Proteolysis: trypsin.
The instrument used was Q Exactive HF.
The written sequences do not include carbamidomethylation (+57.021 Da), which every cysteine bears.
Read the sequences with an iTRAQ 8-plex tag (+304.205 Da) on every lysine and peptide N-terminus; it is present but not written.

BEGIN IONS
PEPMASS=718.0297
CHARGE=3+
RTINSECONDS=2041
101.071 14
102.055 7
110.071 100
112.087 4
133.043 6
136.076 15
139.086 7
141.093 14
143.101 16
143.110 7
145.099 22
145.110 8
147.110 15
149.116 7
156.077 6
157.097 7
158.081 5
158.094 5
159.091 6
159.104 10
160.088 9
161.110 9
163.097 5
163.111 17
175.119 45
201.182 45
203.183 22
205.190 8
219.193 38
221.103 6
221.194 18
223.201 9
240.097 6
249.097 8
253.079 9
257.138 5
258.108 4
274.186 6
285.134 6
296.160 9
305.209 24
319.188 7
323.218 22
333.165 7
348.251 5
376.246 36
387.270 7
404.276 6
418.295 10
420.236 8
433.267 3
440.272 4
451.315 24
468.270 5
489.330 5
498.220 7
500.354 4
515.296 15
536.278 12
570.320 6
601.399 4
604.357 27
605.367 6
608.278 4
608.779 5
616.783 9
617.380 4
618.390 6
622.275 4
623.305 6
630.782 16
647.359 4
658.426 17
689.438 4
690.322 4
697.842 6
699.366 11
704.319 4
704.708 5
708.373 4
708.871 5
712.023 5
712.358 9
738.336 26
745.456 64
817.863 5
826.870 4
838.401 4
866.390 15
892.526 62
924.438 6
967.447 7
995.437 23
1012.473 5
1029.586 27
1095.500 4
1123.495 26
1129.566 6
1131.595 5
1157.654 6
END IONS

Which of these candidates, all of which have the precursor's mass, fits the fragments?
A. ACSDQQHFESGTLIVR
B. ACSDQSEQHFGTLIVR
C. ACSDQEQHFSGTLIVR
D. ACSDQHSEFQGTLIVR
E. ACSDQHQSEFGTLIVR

ACSDQEQHFSGTLIVR, candidate C. Matched b and y ions: 14 for A, 12 for B, 21 for C, 12 for D and 12 for E.

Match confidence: 0.99
Ion assignments: imm Q = 101.071 | imm E = 102.055 | imm H = 110.071 | imm R-NH3 = 112.087 | imm C(cam) = 133.043 | y1-NH3 = 158.094 | y1 = 175.119 | int. QE-H2O = 240.097 | int. HF-CO = 257.138 | int. QE = 258.108 | y2 = 274.186 | int. HF = 285.134 | a1 = 348.251 | b1 = 376.246 | y3 = 387.270 | y4 = 500.354 | y9++ = 515.296 | b2 = 536.278 | y10-H2O++ = 570.320 | y5 = 601.399 | b8-NH3++ = 622.275 | b3 = 623.305 | b8++ = 630.782 | y6 = 658.426 | y12-NH3++ = 699.366 | b9++ = 704.319 | prec-H2O+++ = 712.023 | prec-NH3+++ = 712.358 | b4 = 738.336 | y7 = 745.456 | b12-H2O++ = 817.863 | b12++ = 826.870 | a5 = 838.401 | b5 = 866.390 | y8 = 892.526 | a6 = 967.447 | b6 = 995.437 | y9 = 1029.586 | a7 = 1095.500 | b7 = 1123.495 | y10 = 1157.654